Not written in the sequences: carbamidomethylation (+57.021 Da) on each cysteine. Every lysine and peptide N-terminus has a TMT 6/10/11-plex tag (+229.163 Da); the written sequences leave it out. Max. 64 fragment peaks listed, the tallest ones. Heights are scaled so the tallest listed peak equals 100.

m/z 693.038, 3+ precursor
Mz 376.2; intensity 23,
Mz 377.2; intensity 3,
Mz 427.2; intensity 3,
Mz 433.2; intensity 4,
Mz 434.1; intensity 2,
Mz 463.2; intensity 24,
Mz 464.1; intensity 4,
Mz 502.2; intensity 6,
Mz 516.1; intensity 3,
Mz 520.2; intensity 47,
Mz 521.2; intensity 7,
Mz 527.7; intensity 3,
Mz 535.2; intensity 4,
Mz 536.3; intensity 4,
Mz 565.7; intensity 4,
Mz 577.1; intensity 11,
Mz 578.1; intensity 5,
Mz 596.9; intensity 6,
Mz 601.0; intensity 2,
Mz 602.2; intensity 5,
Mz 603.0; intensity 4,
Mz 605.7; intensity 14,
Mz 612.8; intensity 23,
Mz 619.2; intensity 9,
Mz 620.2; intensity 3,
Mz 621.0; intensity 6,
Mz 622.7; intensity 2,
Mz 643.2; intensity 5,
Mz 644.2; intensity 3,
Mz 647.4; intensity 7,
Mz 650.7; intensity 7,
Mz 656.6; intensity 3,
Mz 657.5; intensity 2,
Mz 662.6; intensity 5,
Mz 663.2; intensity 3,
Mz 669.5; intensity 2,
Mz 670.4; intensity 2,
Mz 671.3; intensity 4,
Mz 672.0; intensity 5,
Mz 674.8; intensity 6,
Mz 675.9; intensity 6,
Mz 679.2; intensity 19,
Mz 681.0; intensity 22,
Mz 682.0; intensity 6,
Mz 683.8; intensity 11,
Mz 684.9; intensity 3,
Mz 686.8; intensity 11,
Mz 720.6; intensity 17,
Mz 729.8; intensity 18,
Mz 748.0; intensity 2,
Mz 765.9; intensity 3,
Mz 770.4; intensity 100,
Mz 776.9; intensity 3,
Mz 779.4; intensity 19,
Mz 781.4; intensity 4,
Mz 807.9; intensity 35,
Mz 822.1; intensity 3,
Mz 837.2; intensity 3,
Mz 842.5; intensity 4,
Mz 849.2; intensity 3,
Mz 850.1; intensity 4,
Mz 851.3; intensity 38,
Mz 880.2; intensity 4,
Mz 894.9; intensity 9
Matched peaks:
  376.2 y1
  463.2 y2
  520.2 y3
  619.2 y4
  605.7 b9(2+)
  679.2 b10(2+)
  729.8 b11(2+)
  779.4 b12(2+)
  807.9 b13(2+)
  851.3 b14(2+)
  770.4 b12-H2O(2+)
  720.6 b11-H2O(2+) or y5
  377.2 y1 M+1
  464.1 y2 M+1
  521.2 y3 M+1
  620.2 y4 M+1
Peptide candidates:
- IADFGFSNEFTVGSK [99%]
Chemical formula: C90[13C]8H147N19[15N]2O28 | Calculated monoisotopic mass: 2076.0934 Da | Matched intensity: 60% | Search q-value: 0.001 | Protein match: MAP/microtubule affinity-regulating kinase 3 (Mark3, Q03141)

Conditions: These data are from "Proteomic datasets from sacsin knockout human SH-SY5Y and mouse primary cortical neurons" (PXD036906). Organism of origin: Mus musculus. The digesting enzyme was trypsin. Ions fragmented via CID. MS2 resolution: low (0.5 m/z tolerance).